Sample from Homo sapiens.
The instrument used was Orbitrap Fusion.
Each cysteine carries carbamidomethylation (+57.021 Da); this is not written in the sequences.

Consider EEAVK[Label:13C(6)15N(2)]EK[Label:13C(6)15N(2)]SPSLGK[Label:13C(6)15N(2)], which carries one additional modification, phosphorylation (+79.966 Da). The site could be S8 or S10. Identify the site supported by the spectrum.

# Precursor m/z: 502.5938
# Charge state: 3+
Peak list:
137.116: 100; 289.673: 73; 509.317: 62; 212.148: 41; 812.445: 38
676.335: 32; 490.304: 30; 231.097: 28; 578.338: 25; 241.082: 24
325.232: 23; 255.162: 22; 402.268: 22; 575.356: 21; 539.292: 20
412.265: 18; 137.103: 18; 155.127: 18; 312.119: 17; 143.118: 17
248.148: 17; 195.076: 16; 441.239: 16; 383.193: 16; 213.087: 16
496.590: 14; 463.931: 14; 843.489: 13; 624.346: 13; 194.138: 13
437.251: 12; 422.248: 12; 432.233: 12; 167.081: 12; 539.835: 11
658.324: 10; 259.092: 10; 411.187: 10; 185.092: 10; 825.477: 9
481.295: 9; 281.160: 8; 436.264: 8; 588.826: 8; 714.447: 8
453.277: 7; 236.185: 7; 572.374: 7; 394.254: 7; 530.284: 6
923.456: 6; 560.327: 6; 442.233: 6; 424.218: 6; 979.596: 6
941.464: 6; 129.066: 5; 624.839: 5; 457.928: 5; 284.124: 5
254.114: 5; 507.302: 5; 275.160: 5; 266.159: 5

Agreement with y5++ at 255.162, y4+ at 412.265 and y5+ at 509.317 is found for S8 but not for S10. Assigned site S8: EEAVK[Label:13C(6)15N(2)]EK[Label:13C(6)15N(2)]S[Phospho]PSLGK[Label:13C(6)15N(2)].

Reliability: 0.99
Explained peaks:
155.127: y1+ +K[Label:13C(6)15N(2)]
212.148: y2+ +G
325.232: y3+ +L
412.265: y4+ +S
509.317: y5+ +P
255.162: y5++
941.464: y8+ +EK[Label:13C(6)15N(2)]S[Phospho]
539.292: y9++ +K[Label:13C(6)15N(2)]
588.826: y10++ +V
624.346: y11++ +A
259.092: b2+ +EE
137.116: y1-H2O+
194.138: y2-H2O+
394.254: y4-H2O+
578.338: y6-H3PO4+
289.673: y6-H3PO4++
714.447: y7-H3PO4+
843.489: y8-H3PO4+
923.456: y8-H2O+
422.248: y8-H3PO4++
979.596: y9-H3PO4+
490.304: y9-H3PO4++
530.284: y9-H2O++
539.835: y10-H3PO4++
575.356: y11-H3PO4++
241.082: b2-H2O+
312.119: b3-H2O+
411.187: b4-H2O+
231.097: a2+
496.590: precursor-H2O+++
167.081: internal PS-H2O
185.092: internal PS
236.185: internal VK[Label:13C(6)15N(2)]
248.148: internal K[Label:13C(6)15N(2)]E-H2O
266.159: internal K[Label:13C(6)15N(2)]E
402.268: internal K[Label:13C(6)15N(2)]EK[Label:13C(6)15N(2)]
436.264: internal EAVK[Label:13C(6)15N(2)]
624.839: y11++ 13C